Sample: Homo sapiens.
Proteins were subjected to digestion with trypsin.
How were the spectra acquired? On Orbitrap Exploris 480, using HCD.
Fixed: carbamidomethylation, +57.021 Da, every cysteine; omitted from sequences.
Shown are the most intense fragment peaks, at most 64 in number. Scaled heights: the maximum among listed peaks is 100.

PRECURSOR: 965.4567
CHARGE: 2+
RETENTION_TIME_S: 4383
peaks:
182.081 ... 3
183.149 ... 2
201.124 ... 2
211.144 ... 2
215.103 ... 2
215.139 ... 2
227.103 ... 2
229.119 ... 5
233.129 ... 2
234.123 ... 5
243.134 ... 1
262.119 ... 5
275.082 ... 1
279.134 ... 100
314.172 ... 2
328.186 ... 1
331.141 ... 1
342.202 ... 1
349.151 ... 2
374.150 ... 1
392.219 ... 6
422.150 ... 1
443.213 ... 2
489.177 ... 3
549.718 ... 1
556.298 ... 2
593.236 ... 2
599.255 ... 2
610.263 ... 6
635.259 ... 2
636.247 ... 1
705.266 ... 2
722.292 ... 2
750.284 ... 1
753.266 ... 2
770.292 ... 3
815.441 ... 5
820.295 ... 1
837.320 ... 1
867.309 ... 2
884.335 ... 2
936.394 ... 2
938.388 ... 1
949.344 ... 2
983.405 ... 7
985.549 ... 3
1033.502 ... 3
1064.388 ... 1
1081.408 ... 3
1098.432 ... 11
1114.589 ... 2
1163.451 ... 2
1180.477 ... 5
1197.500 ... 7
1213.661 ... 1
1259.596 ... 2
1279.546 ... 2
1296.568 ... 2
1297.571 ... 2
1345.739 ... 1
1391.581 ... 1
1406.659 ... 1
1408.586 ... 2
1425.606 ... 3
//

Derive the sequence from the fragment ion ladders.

Precursor neutral mass is 1928.899 Da (m/z 965.4567, charge state 2+).

Beginning at water plus a proton (19.018), read the y ions from the C-terminus:
y1 182.081: +163.063 = Y
y2 279.134: +97.053 = P
y3 392.219: +113.085 = L/I
The last y ion falls 1537.69 short of MH+, which corresponds to a stretch that the mass alone does not identify

From a start of one proton (1.007), the b ions read from the N-terminal end:
b2 262.119: +261.112 = maybe F + N; order not shown
b3 349.151: +87.032 = S
b5 610.263: +261.112 = maybe F + N; order not shown
b6 770.292: +160.029 = C(+57.02)
b7 884.335: +114.043 = N
b8 983.405: +99.070 = V
b9 1098.432: +115.027 = D
b10 1197.500: +99.068 = V
b11 1296.568: +99.068 = V
b12 1425.606: +129.038 = E

b 1425.606 plus y 392.219 differs from the neutral mass plus two protons by 113.09 = L/I

That gives <261.112>S<261.112>CNVDVVELLPY; these steps do not settle the rest. Any L could be I.

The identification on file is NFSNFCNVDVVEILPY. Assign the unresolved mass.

- NF: calculated 261.111, observed 261.112
- NF: calculated 261.111, observed 261.112
Whole peptide: calculated 1928.898 Da, measured 1928.899.

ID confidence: near certain
Peaks accounted for: 182.081 [y1], 183.149 [int LP-CO], 201.124 [int VE-CO], 211.144 [int LP], 215.103 [int VD], 215.139 [int EI-CO], 229.119 [int VE], 234.123 [a2], 243.134 [int EI], 262.119 [b2], 275.082 [int CN], 279.134 [y2], 314.172 [int VDV], 328.186 [int VVE], 331.141 [b3-H2O], 342.202 [int VEI], 349.151 [b3], 374.150 [int CNV], 392.219 [y3], 422.150 [int NFC], 443.213 [int DVVE], 489.177 [int CNVD], 593.236 [b5-NH3], 610.263 [b5], 753.266 [b6-NH3], 770.292 [b6], 867.309 [b7-NH3], 884.335 [b7], 983.405 [b8], 1081.408 [b9-NH3], 1098.432 [b9], 1180.477 [b10-NH3], 1197.500 [b10], 1279.546 [b11-NH3], 1296.568 [b11], 1297.571 [b11 isotope], 1408.586 [b12-NH3], 1425.606 [b12]